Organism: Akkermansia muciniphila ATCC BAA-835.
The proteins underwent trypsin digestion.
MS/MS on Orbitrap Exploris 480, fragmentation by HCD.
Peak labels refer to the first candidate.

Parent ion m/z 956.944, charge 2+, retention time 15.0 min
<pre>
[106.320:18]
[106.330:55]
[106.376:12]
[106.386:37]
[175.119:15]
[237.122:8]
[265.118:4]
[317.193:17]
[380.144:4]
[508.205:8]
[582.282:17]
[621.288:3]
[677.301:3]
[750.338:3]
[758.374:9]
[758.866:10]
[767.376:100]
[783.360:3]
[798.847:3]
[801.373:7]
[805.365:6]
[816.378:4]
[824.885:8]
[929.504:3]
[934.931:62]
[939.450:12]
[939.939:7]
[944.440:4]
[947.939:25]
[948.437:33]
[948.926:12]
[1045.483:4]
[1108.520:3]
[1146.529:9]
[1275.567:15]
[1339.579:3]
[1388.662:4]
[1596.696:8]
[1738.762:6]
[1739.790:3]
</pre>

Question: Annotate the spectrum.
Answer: y1 +R 175.119 | y3 +AA 317.193 | y6 +CQE 677.301 | y7 +Q 805.365 | y10++ +TTR 582.282 | y13++ +QIE 767.376 | y14++ +D 824.885 | b2 +TY 265.118 | b3 +D 380.144 | b4 +Q 508.205 | b5 +I 621.288 | b6 +E 750.338 | b9 +TTR 1108.520 | b11 +QC 1339.579 | b13 +QE 1596.696 | b13++ 798.847 | b15 +AA 1738.762 | y8-NH3 944.440 | y9-NH3 1045.483 | y10-NH3 1146.529 | y11-NH3 1275.567 | y12-NH3 1388.662 | y13-H2O++ 758.374 | y13-NH3++ 758.866 | y14-NH3++ 816.378 | a2 237.122 | precursor-H2O++ 947.939 | precursor-NH3++ 948.437

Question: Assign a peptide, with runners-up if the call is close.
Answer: TYDQIETTRQCQEAAR, 0.99